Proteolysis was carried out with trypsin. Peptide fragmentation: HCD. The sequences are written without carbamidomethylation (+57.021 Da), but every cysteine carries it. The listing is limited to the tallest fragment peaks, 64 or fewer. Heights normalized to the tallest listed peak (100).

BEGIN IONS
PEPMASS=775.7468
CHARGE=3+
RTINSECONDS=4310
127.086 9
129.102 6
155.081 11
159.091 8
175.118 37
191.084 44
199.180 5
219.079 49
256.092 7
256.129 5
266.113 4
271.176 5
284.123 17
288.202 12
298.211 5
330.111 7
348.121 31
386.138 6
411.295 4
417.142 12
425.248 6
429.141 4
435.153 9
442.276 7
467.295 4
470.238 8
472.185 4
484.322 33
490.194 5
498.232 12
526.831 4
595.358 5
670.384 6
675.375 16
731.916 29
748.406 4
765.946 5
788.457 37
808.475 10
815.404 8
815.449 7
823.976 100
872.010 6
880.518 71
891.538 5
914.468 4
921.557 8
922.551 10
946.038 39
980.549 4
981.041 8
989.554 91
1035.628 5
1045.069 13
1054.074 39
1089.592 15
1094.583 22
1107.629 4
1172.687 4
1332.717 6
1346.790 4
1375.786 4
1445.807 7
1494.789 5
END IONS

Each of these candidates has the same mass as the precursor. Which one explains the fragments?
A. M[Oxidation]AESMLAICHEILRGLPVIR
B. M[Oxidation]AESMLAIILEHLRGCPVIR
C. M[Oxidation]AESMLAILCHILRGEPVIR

Answer: C (M[Oxidation]AESMLAILCHILRGEPVIR). b and y ions matched in the spectrum: 14 for A, 16 for B and 18 for C.

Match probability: 99%
Fragment matches: 175.118 y1, 288.202 y2, 484.322 y4, 670.384 y6, 526.831 y9²⁺, 595.358 y10²⁺, 675.375 y11²⁺, 731.916 y12²⁺, 788.457 y13²⁺, 823.976 y14²⁺, 880.518 y15²⁺, 946.038 y16²⁺, 989.554 y17²⁺, 1054.074 y18²⁺, 1089.592 y19²⁺, 219.079 b2, 348.121 b3, 435.153 b4, 271.176 y2-NH3, 467.295 y4-NH3, 808.475 y7-H2O, 921.557 y8-H2O, 922.551 y8-NH3, 1035.628 y9-NH3, 1172.687 y10-NH3, 1332.717 y11-NH3, 1445.807 y12-NH3, 872.010 y15-NH3²⁺, 980.549 y17-H2O²⁺, 981.041 y17-NH3²⁺, 1045.069 y18-H2O²⁺, 155.081 b2-CH4SO, 284.123 b3-CH4SO, 330.111 b3-H2O, 417.142 b4-H2O, 191.084 a2, 298.211 int. LAI, 411.295 int. LAIL